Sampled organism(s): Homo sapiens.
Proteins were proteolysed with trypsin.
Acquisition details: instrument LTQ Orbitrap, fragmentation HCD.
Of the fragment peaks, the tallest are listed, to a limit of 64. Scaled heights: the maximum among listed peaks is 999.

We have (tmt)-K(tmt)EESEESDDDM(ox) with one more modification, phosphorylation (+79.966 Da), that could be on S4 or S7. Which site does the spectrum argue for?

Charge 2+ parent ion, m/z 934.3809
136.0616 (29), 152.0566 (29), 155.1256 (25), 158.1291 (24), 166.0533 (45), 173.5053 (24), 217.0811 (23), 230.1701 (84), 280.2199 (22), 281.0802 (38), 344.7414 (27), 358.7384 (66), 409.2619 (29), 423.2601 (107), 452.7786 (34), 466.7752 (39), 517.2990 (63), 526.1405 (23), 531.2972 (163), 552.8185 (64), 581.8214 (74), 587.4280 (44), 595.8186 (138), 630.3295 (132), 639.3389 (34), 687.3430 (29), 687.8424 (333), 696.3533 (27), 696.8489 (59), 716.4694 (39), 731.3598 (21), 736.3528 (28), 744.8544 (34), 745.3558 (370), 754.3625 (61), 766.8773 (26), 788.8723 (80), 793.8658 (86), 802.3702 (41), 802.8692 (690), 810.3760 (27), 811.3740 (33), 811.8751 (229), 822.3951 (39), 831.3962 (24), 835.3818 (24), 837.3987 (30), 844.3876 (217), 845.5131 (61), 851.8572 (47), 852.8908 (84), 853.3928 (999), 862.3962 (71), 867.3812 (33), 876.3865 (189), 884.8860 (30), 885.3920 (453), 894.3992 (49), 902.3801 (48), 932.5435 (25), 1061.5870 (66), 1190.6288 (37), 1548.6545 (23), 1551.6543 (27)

S7 is the site: (tmt)-K(tmt)EESEES(ph)DDDM(ox). The signal assigned to b5 2+ at 531.2972, b6 2+ at 595.8186 and b5 at 1061.5870 is compatible with S7 and not with S4.

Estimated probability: 99%
Assignments:
y1 +M(ox)	166.0533
y2 +D	281.0802
b1 +(tmt)-K(tmt)	587.4280
b2 +E	716.4694
b3 +E	845.5131
b4 +S	932.5435
b5 +E	1061.5870
b5 2+	531.2972
b6 +E	1190.6288
b6 2+	595.8186
b10 2+	851.8572
y2-CH4SO	217.0811
b7-H3PO4 2+	630.3295
b8-H3PO4 2+	687.8424
b9-H3PO4 2+	745.3558
b10-H3PO4 2+	802.8692
parent-H3PO4 2+	885.3920
parent-CH4SO 2+	902.3801
tag ion	230.1701